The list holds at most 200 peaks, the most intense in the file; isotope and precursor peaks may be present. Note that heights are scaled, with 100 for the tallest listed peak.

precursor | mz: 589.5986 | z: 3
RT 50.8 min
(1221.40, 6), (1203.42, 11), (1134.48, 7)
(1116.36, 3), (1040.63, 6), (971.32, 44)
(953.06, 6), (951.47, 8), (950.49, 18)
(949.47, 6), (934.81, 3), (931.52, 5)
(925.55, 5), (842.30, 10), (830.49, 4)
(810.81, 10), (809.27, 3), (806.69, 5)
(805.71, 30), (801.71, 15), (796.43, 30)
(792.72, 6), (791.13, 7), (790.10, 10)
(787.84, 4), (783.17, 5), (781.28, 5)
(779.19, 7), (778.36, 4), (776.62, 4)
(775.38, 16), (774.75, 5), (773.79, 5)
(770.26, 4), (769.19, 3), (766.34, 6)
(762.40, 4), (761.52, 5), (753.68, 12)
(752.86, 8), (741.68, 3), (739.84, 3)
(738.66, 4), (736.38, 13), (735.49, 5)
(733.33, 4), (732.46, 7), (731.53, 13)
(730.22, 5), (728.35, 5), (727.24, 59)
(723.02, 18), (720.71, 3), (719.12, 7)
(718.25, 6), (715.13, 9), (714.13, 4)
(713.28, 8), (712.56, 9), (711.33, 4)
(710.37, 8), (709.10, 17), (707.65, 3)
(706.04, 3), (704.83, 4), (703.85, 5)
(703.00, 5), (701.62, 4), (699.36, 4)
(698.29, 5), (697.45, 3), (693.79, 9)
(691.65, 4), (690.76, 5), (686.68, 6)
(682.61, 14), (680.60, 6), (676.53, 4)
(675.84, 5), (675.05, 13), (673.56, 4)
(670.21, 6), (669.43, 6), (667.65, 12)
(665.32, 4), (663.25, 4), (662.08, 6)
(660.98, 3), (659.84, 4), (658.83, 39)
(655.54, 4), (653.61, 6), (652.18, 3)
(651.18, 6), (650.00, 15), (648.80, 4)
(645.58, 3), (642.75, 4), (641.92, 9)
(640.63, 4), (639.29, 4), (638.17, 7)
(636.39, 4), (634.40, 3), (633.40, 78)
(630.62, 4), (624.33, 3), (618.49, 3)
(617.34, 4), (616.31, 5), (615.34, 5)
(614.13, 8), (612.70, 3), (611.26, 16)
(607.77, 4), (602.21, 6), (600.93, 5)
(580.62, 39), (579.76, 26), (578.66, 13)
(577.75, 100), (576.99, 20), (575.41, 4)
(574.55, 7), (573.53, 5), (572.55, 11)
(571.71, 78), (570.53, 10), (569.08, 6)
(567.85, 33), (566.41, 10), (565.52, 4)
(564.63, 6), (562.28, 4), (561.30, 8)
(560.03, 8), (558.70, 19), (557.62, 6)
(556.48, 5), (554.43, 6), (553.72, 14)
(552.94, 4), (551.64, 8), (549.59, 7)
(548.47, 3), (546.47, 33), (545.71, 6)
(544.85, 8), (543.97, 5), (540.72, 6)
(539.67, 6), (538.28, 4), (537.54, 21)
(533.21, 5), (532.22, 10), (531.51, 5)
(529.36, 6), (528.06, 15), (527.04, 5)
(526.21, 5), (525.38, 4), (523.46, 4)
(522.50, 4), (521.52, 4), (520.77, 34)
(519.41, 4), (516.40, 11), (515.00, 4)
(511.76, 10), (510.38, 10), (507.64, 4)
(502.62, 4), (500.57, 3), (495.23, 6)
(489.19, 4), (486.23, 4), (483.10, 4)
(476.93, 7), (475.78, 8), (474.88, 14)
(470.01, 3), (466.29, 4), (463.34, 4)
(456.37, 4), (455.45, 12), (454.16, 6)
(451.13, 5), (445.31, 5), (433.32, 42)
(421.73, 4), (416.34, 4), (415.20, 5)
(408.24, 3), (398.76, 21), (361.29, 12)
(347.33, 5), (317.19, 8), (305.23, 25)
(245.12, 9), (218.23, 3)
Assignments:
218.23  y2
305.23  y3
398.76  y7^2
433.32  y4
520.77  y9^2
546.47  y5
567.85  b9^2
577.75  y10^2
611.26  b10^2
614.13  b5
633.40  y6
634.40  y6 13C
650.00  y11-H2O^2
658.83  y11^2
723.02  b12-H2O^2
727.24  b6
728.35  b6 13C
775.38  b13^2
796.43  y7
810.81  b14^2
842.30  b7
925.55  y8
971.32  b8
1134.48  b9
Hits: {"DSTM[+15.9949]YIDEYSIQSAK": "confident"}
Calculated monoisotopic mass: 1765.7716 Da | Mass error: +1.3 ppm | Matched intensity: 34% | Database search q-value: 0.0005 | Order taken from the database: D1-M4

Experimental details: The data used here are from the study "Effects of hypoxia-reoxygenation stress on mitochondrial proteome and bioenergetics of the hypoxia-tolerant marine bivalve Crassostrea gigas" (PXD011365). Species sampled: Magallana gigas. Sample conditions: material: gill mitochondria. Protease for the digest: trypsin. Fragmentation technique: CID. Fragment tolerance: 0.5 m/z.